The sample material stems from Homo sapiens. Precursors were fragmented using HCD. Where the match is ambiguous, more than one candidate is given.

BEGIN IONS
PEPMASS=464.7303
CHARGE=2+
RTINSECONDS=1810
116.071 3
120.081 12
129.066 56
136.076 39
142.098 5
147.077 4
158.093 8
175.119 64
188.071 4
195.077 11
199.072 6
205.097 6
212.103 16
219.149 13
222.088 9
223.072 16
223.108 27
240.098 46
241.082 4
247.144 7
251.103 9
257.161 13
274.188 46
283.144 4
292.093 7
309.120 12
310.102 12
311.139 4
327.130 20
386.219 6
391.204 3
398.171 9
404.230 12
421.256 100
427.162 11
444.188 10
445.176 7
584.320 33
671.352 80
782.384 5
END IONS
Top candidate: EQSYFVR, 0.99
Chemical formula: C42H61N11O13; Error: +1.1 ppm; Cleavages seen: 5 of 6; Protein match: Perilipin-3 (PLIN3, O60664); Location: 232-238; Species: Homo sapiens; Stretches of unproven order: E1-Q2
Peaks accounted for: 175.119 y1 | 274.188 y2 | 421.256 y3 | 584.320 y4 | 671.352 y5 | 158.093 y1-NH3 | 257.161 y2-NH3 | 404.230 y3-NH3 | 782.384 y6-NH3 | 391.204 y6-H2O²⁺ | 240.098 b2-H2O | 241.082 b2-NH3 | 327.130 b3-H2O | 219.149 FV-CO internal | 223.108 SY-CO internal | 247.144 FV internal | 251.103 SY internal | 283.144 YF-CO internal | 311.139 YF internal | 398.171 SYF internal | 120.081 imm(F) | 136.076 imm(Y)